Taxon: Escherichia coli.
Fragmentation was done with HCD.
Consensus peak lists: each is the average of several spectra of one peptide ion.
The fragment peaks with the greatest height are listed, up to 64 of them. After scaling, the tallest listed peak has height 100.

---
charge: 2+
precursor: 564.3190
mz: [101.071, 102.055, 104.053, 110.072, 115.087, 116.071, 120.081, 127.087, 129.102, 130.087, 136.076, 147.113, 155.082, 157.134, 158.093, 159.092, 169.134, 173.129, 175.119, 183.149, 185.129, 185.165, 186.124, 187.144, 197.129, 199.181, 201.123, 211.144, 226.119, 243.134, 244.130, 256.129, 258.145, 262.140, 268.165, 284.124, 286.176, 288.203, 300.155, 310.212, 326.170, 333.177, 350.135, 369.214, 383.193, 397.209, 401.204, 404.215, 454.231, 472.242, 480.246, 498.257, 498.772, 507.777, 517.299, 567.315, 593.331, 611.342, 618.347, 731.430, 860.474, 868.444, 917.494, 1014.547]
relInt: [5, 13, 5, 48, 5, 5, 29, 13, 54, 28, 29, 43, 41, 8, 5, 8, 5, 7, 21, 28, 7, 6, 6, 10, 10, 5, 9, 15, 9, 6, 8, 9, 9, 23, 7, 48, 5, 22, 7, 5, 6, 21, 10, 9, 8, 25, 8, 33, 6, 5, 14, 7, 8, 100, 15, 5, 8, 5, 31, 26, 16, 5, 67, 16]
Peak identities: 147.113 = y1; 262.140 = y2; 333.177 = y3; 404.215 = y4; 517.299 = y5; 618.347 = y6; 731.430 = y7; 860.474 = y8; 917.494 = y9; 1014.547 = y10; 507.777 = y10(2+); 211.144 = b2; 268.165 = b3; 397.209 = b4; 611.342 = b6; 129.102 = y1-18; 130.087 = y1-17; 244.130 = y2-18; 498.772 = y10-18(2+); 593.331 = b6-18; 183.149 = a2; 369.214 = a4; 127.087 = internal-PG-28; 155.082 = internal-PG; 157.134 = internal-IA-28; 185.129 = internal-IA; 243.134 = internal-EL; 284.124 = internal-PGE; 286.176 = internal-TIA; 300.155 = internal-GEL; 401.204 = internal-GELT; 498.257 = internal-PGELT; 102.055 = imm(E)
Best candidate: LPGELTIAADK, 99%
Matched intensity: 69%
Cleavages seen: 10 of 10